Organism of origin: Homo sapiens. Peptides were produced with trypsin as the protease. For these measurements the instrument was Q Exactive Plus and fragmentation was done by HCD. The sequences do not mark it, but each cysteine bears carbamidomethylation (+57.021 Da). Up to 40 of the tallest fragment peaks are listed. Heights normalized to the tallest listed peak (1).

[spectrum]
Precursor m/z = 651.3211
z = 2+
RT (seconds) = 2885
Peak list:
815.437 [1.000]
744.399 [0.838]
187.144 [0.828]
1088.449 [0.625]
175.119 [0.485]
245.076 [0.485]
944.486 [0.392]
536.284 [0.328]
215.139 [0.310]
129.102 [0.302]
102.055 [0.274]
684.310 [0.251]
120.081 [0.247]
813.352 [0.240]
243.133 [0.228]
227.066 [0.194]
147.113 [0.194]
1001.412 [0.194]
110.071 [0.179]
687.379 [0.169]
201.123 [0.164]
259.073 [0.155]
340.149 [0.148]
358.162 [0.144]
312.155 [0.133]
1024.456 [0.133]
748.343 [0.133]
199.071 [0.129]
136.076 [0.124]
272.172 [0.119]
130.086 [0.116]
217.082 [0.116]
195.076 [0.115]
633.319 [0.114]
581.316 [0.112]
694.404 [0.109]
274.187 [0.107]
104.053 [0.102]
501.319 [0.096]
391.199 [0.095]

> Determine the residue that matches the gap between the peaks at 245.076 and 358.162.
Between the peaks lies a gap of 113.086, matching leucine or isoleucine (L/I), for which the residue mass is 113.084.

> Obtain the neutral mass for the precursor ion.
Subtract 1.00728 from the m/z and multiply the result by 2: 1300.628 Da.

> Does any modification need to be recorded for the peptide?
Negative.

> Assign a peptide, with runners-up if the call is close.
EDLEAGGENLVR, secure, 99%

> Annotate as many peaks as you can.
a1 102.055; y1 175.119; a2 217.082; b2-H2O 227.066; internal LE 243.133; b2 245.076; y2 274.187; b3-H2O 340.149; b3 358.162; y4 501.319; y6 687.379; y7 744.399; y8 815.437; y9 944.486
Probable second peptide in the scan: TLSGMESYCVR/2 at m/z 651.80, with b2 215.139; y5 684.310; y6 813.352; y8 1001.412; y9 1088.449